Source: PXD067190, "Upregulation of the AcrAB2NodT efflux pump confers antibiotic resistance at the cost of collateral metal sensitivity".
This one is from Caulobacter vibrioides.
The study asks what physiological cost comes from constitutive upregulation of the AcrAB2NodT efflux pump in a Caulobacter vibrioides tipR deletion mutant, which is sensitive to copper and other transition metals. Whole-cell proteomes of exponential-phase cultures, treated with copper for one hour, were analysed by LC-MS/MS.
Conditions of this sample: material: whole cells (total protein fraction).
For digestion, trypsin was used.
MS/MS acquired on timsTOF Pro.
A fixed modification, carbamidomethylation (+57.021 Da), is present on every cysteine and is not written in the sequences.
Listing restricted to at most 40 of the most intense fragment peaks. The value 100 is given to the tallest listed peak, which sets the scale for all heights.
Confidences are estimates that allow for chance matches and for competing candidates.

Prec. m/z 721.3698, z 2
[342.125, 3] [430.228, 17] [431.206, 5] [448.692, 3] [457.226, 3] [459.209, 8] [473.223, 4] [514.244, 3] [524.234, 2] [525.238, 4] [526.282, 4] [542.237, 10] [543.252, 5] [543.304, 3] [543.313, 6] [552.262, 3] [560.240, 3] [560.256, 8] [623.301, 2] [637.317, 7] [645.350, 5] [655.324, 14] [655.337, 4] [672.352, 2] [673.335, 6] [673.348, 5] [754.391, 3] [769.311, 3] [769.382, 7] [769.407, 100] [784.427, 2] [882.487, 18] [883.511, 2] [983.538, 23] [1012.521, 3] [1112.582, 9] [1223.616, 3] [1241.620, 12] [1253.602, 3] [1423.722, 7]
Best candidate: SIEETLPELPDAK - 99%
Calculated monoisotopic mass: 1440.7348 Da | Share of listed intensity explained: 76% | Bond coverage: 8 of 12 | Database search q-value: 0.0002 | Species: Caulobacter vibrioides | Precursor neutral mass: 1440.725 Da | Residues whose order the peaks leave open: S1-I2, P10-K13
Identified fragments:
y7 769.407
y9 983.538
y8 882.487
y4 430.228
b6-H2O 655.324
y11 1241.620
b5-H2O 542.237
y10 1112.582
b5 560.256
b4 459.209
b6 673.335
y5 543.313
IEET internal 473.223
y5-NH3 526.282
y11-H2O 1223.616
PELPD internal 552.262
b9 1012.521
y6 672.352
PELPDA internal 623.301